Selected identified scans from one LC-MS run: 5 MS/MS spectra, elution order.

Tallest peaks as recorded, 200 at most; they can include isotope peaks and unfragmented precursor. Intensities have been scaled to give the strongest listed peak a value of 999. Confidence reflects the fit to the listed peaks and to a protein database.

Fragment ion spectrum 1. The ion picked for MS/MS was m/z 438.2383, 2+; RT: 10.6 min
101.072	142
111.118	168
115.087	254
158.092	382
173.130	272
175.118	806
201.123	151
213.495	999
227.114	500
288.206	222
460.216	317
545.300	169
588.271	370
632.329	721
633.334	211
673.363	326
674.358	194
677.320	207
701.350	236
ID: SRSEQLR
ID confidence: near certain
Calculated mass: 874.4621 Da
Matched intensity: 66%
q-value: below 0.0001
Species: Mycobacterium tuberculosis
Fragment matches: 101.072 [Q immonium] | 158.092 [y1-NH3] | 175.118 [y1] | 227.114 [b2-NH3] | 288.206 [y2] | 460.216 [b4] | 545.300 [y4] | 588.271 [b5] | 632.329 [y5] | 633.334 [y5 isotope] | 673.363 [a6] | 701.350 [b6]

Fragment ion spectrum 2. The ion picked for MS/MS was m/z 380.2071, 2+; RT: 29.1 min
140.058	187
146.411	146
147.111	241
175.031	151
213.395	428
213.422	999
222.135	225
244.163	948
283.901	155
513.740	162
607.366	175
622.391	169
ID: MPLSSPK
ID confidence: very likely
Calculated mass: 758.3997 Da
Matched intensity: 30%
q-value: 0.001
Species: Mycobacterium tuberculosis
Fragment matches: 147.111 [y1] | 244.163 [y2]

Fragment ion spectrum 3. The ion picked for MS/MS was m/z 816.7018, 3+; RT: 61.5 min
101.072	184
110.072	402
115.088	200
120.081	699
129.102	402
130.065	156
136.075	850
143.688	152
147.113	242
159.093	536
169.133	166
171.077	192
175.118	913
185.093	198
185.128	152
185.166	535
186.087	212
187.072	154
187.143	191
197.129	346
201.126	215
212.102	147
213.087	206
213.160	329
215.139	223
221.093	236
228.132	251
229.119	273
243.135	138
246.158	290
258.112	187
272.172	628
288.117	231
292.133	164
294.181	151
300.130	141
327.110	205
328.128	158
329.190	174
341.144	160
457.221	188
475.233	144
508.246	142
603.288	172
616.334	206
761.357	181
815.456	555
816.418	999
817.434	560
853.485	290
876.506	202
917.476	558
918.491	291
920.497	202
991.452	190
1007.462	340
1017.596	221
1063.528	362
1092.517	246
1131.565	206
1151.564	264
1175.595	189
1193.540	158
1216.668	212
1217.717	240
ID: GERPTFFGDWYTTESAMAEPR
ID confidence: very likely
Calculated mass: 2447.0852 Da
Matched intensity: 27%
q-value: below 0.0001
Fragment matches: 120.081 [F immonium] | 136.075 [Y immonium] | 159.093 [W immonium] | 175.118 [y1] | 187.072 [b2] | 212.102 [b4-NH3++] | 272.172 [y2] | 603.288 [y5] | 761.357 [y7] | 991.452 [y9] | 1007.462 [b9] | 1193.540 [b10]

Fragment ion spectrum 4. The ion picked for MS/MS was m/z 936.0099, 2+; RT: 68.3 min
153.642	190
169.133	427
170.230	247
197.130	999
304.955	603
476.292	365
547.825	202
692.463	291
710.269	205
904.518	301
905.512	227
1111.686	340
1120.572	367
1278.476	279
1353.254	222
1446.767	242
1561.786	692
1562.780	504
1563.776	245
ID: VPIPTGSVTDLTVDLSTR
ID confidence: very likely
Calculated mass: 1870.0048 Da
Matched intensity: 60%
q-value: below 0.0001
Species: Mycobacterium tuberculosis
Fragment matches: 169.133 [a2] | 197.130 [b2] | 476.292 [y4] | 904.518 [y8] | 1120.572 [y10] | 1446.767 [y14-H2O] | 1561.786 [y15] | 1562.780 [y15 isotope] | 1563.776 [y15 2nd isotope]

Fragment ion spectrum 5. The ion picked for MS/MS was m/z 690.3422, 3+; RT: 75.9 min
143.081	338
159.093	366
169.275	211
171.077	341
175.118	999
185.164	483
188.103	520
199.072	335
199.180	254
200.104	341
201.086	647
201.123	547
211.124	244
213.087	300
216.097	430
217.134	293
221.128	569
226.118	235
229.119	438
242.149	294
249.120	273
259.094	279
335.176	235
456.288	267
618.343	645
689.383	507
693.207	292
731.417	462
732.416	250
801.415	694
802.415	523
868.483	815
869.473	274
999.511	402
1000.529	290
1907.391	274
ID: NTTFMTFNLMHIAQMLR
ID confidence: very likely
Calculated mass: 2068.0056 Da
Matched intensity: 33%
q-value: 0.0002
Fragment matches: 175.118 [y1] | 188.103 [a2] | 199.072 [b2-NH3] | 216.097 [b2] | 618.343 [y5] | 731.417 [y6] | 732.416 [y6 isotope] | 868.483 [y7] | 999.511 [y8]

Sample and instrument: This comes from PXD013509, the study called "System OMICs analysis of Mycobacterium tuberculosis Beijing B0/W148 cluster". The origin of the sample is Mycobacterium tuberculosis. Proteins were cut into peptides with trypsin. Acquired on Q Exactive.